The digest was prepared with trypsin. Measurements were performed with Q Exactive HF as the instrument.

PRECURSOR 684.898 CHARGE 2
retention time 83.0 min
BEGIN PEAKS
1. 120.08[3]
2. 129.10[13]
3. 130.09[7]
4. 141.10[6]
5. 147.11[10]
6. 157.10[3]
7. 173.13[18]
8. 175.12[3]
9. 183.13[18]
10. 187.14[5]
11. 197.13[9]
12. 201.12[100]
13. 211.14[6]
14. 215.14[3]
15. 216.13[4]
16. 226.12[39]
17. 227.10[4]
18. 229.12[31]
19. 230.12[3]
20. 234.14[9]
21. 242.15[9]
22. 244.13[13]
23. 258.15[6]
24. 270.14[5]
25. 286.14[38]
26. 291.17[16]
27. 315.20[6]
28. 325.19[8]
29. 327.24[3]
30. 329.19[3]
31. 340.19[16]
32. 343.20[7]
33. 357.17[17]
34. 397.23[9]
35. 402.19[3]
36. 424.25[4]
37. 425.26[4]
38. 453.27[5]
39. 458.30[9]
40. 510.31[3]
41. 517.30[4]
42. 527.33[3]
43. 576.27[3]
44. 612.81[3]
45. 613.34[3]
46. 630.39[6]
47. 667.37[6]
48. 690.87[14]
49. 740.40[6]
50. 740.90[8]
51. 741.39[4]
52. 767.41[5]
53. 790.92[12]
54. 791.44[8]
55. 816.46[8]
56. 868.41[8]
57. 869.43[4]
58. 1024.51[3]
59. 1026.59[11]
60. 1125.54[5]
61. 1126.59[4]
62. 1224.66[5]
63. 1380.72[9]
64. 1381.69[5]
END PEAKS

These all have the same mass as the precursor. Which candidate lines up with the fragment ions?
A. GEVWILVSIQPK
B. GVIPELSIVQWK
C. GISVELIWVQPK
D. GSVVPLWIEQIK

Selected: D, GSVVPLWIEQIK. Matching b and y ions: 2 for A, 2 for B, 2 for C and 7 for D.

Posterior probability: 0.99
Identified fragments:
129.10 y1-H2O
130.09 y1-NH3
147.11 y1
216.13 a3
226.12 b3-H2O
244.13 b3
325.19 b4-H2O
343.20 b4
517.30 y4
630.39 y5
816.46 y6
1026.59 y8